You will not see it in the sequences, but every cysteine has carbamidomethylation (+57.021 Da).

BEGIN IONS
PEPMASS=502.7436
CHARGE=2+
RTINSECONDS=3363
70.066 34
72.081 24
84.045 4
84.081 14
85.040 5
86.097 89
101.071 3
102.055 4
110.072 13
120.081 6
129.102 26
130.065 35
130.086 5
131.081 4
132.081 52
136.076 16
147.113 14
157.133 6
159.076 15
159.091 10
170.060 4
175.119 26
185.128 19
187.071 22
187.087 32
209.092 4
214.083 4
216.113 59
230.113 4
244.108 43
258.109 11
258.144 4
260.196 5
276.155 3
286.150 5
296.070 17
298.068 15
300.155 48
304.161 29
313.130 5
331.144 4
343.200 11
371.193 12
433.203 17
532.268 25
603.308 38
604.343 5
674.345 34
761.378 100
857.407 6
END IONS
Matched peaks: 175.119 (y1 +R), 304.161 (y2 +E), 433.203 (y3 +E), 532.268 (y4 +V), 603.308 (y5 +A), 674.345 (y6 +A), 761.378 (y7 +S), 244.108 (b2 +GW), 286.150 (y2-H2O), 313.130 (b3-H2O), 216.113 (a2), 131.081 (int SA-CO), 159.076 (int SA), 230.113 (int SAA), 300.155 (int AVE), 371.193 (int AAVE), 72.081 (immonium V), 84.045 (immonium E-H2O), 102.055 (immonium E), 159.091 (immonium W)
Shortlist:
  GWSAAVEER, very strong
Formula: C43H65N13O15
Calculated monoisotopic mass: 1003.4723 Da
Error: +0.3 ppm
Bonds covered: 7 of 8
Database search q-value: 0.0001
Measured neutral mass: 1003.473 Da

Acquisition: Cleaved with trypsin. Instrument used: Q Exactive Plus.